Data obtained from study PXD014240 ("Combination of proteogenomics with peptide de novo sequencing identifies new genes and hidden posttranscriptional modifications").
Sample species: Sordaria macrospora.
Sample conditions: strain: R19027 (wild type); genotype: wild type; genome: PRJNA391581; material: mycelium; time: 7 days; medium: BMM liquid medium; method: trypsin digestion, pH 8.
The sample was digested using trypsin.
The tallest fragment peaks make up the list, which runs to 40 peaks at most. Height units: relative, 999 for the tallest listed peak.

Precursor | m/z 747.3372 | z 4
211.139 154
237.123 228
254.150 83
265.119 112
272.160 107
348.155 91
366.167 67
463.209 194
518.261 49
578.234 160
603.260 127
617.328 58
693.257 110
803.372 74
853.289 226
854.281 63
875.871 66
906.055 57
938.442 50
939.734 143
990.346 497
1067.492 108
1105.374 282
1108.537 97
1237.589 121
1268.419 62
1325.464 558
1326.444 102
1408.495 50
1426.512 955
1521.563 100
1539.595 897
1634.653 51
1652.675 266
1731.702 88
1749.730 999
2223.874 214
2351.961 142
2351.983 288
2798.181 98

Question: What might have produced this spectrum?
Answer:
1) AVTYTVKDTEEPLLTGYDHC[+57.0215]DDC[+57.0215]QR, 99%

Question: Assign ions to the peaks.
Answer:
463.209  y3
578.234  y4
693.257  y5
853.289  y6
990.346  y7
1105.374  y8
1268.419  y9
1325.464  y10
1426.512  y11
1539.595  y12
1652.675  y13
1749.730  y14
2223.874  y18
2351.983  y19
272.160  b3
1108.537  b10
1237.589  b11
1408.495  y11-H2O
1521.563  y12-H2O
1634.653  y13-H2O
1731.702  y14-H2O
2798.181  y23-H2O
254.150  b3-H2O
518.261  b5-H2O
617.328  b6-H2O
237.123  TY-CO internal
265.119  TY internal
348.155  TYT-H2O internal
366.167  TYT internal

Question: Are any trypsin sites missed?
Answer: Count: 1. Location: after K7.